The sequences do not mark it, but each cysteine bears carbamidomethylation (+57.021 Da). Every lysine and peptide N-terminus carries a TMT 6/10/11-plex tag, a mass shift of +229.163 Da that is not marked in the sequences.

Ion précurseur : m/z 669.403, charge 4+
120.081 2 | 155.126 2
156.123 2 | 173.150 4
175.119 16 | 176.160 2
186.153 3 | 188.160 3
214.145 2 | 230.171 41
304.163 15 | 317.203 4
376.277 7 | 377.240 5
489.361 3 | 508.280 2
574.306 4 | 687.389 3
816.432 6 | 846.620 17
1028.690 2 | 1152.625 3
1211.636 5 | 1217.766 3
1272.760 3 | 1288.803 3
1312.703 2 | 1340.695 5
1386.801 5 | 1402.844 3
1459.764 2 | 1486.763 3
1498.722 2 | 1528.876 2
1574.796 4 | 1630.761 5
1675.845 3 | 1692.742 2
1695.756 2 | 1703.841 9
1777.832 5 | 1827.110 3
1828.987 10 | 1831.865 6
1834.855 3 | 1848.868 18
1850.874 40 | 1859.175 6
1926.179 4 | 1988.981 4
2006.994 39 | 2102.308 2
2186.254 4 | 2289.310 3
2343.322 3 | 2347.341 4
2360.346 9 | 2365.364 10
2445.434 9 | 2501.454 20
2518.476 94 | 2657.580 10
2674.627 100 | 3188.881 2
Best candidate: SQELEVKNAAANDKLK, high, 90%
Modified residues: only the fixed ones | Elemental formula: C106[13C]16H208N26[15N]4O35 | Share of listed intensity explained: 20% | Bonds covered: 11 of 15 | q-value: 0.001 | Protein: Cytoplasmic dynein 1 heavy chain 1 (DYNC1H1, Q14204) | Residues the ladder does not order: Q2-E3, V6-K7, A11-D13
Fragment ions: whole tag (230.171) | b1 (317.203) | y1 (376.277) | y2 (489.361) | b3 (574.306) | b4 (687.389) | b5 (816.432) | y3 (846.620) | y7 (1217.766) | b7 (1272.760) | y8 (1288.803) | b8 (1386.801) | y9 (1402.844) | b10 (1528.876) | b13 (1828.987) | y11 (1859.175) | b14 (2186.254)

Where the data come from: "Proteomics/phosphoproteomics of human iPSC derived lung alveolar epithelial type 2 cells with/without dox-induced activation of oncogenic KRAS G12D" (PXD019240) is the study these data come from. Biological source: Homo sapiens. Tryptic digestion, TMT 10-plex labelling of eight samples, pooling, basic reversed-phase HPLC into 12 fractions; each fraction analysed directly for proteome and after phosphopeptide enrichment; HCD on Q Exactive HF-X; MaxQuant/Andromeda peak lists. Sample details: strain: iPSC line with NKX2-1 GFP and SFTPC tdTomato reporters; material: iPSC-derived alveolar epithelial type 2 cells; genotype: doxycycline-inducible KRAS G12D in AAVS1; extract: whole proteome; tmt mix: doxycycline vs vehicle. Digested with trypsin. Acquisition was done on Q Exactive HF-X. Charge deconvolution was applied to those fragments whose charge was readable.